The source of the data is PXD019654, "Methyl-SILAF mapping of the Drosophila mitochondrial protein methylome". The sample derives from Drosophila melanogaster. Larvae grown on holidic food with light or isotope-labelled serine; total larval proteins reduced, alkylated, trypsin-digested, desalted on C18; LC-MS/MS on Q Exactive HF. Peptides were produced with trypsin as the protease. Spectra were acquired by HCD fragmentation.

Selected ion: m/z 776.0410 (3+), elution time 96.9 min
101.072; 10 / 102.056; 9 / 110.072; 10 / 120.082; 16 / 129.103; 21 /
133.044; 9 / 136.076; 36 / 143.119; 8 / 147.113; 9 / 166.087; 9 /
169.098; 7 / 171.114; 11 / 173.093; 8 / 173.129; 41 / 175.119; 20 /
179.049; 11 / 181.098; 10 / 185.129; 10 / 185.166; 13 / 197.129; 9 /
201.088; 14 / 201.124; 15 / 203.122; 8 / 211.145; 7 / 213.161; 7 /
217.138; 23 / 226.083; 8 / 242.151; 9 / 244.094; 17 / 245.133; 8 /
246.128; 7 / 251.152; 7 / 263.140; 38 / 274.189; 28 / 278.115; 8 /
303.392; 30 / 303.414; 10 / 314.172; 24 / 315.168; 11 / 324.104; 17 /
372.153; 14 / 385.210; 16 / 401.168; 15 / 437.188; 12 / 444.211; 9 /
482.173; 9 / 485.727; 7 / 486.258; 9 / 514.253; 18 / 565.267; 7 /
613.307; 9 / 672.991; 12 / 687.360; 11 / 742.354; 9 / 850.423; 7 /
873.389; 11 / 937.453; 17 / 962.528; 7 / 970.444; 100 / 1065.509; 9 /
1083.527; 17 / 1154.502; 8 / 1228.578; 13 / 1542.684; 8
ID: SLNEQIVSNEELPMESHDVR
Certainty: 0.99
Could also be: none close
Formula: C96H156N28O37S
Monoisotopic mass: 2325.0907 Da
Error: +4.5 ppm
Backbone bonds with an ion: 11 of 19
Measured neutral mass: 2325.101 Da
Termini: one end was not made by the enzyme
Marked peaks: 175.119 = y_1; 274.189 = y_2; 613.307 = y_5; 742.354 = y_6; 873.389 = y_7; 970.444 = y_8; 485.727 = y_8++; 1083.527 = y_9; 1542.684 = y_13; 201.124 = b_2; 315.168 = b_3; 444.211 = b_4; 1065.509 = y_9-H2O; 173.129 = a_2; 372.153 = int. NEQ; 101.072 = immonium Q; 102.056 = immonium E; 110.072 = immonium H